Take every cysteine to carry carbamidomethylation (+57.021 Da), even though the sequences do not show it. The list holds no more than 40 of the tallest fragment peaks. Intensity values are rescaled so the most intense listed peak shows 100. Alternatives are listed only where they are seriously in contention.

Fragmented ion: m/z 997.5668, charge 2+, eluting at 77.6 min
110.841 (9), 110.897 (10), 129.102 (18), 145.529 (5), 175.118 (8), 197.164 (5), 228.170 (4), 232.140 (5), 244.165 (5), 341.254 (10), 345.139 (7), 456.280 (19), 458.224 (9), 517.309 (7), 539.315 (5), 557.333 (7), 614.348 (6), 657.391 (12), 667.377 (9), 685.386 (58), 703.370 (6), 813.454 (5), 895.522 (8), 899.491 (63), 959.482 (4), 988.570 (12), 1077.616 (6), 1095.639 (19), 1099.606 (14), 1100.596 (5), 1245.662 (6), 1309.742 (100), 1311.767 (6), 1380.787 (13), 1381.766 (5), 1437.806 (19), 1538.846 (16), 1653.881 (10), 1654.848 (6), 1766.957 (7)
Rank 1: KVIDTGAPLTVPVGEATLGR
Estimated probability: 0.99
PTMs: none
Molecular formula: C88H152N24O28
Theoretical neutral mass: 1993.1208 Da
Precursor error: -0.9 ppm
Share of listed intensity explained: 79%
Protein match: ATP synthase subunit beta, chloroplastic (atpB, P06284)
Precursor neutral mass: 1993.119 Da
Specificity: one end was not made by the enzyme
Ion assignments:
  175.118 y1
  228.170 b2
  232.140 y2
  341.254 b3
  345.139 int DTGA
  456.280 b4
  517.309 y5
  539.315 b5-H2O
  557.333 b5
  614.348 b6
  657.391 a7
  667.377 b7-H2O
  685.386 b7
  703.370 y7
  895.522 b9
  899.491 y9
  1095.639 b11
  1099.606 y11
  1309.742 y13
  1380.787 y14
  1437.806 y15
  1538.846 y16
  1653.881 y17
  1766.957 y18

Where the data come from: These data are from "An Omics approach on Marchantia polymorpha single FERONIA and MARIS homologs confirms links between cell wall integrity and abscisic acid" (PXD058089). In terms of species, the sample is from Marchantia polymorpha. Sample details: run type: fraction series; material: thallus with rhizoids; pooled conditions: Tak-1, Tak-2, Mpfer-1, Mpmri-1; extract: strong cation exchange fractionation; fraction: SCX fraction 8. Enzymatic digestion was performed using trypsin. Peptides were fragmented with HCD and the spectra were recorded on Q Exactive Plus.